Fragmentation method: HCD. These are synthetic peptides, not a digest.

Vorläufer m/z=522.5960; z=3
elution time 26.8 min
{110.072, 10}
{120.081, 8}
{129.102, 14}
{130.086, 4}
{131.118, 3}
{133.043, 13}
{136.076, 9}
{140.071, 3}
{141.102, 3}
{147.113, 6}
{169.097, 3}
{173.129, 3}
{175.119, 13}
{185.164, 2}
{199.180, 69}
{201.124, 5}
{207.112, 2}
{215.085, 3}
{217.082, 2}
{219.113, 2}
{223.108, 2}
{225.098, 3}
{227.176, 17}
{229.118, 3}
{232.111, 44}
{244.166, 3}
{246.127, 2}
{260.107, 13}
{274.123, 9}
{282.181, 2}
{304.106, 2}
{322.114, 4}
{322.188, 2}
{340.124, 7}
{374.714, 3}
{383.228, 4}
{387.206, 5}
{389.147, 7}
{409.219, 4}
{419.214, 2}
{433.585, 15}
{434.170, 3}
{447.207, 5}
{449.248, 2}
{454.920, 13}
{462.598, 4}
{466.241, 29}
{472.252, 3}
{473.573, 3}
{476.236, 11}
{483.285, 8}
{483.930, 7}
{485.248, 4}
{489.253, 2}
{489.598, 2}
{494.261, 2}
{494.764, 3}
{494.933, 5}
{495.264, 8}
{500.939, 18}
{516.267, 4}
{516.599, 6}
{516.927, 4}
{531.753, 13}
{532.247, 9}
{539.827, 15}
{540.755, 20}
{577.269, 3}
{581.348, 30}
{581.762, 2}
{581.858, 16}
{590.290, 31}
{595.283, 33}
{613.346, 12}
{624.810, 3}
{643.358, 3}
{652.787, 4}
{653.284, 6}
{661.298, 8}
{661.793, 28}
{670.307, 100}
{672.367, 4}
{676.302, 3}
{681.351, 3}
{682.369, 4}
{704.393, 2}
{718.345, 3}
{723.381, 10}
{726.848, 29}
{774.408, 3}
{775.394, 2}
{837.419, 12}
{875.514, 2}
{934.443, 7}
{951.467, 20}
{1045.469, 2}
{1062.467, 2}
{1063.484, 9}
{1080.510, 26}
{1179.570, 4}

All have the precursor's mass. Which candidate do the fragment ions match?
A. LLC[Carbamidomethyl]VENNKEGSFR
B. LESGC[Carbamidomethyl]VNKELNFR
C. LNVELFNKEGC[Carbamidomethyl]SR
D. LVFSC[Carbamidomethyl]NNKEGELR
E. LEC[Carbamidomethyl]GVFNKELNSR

Final answer: A, LLC[Carbamidomethyl]VENNKEGSFR.

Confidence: 0.99
What each peak is: 120.081 = immonium F, 133.043 = immonium C(cam), 175.119 = y1, 199.180 = a2, 201.124 = int. VE-CO, 227.176 = b2, 229.118 = int. VE, 232.111 = int. C[Carbamidomethyl]V-CO, 246.127 = int. LC[Carbamidomethyl]-CO, 260.107 = int. C[Carbamidomethyl]V, 274.123 = int. LC[Carbamidomethyl], 322.188 = y2, 387.206 = b3, 389.147 = int. C[Carbamidomethyl]VE, 409.219 = y3, 419.214 = y7++, 447.207 = y11+++, 466.241 = y4, 476.236 = y8++, 516.599 = prec-H2O+++, 516.927 = prec-NH3+++, 531.753 = y9-H2O++, 532.247 = y9-NH3++, 540.755 = y9++, 577.269 = y5-H2O, 590.290 = y10++, 595.283 = y5, 661.298 = y11-H2O++, 661.793 = y11-NH3++, 670.307 = y11++, 723.381 = y6, 726.848 = y12++, 837.419 = y7, 934.443 = y8-NH3, 951.467 = y8, 1063.484 = y9-NH3, 1080.510 = y9, 1179.570 = y10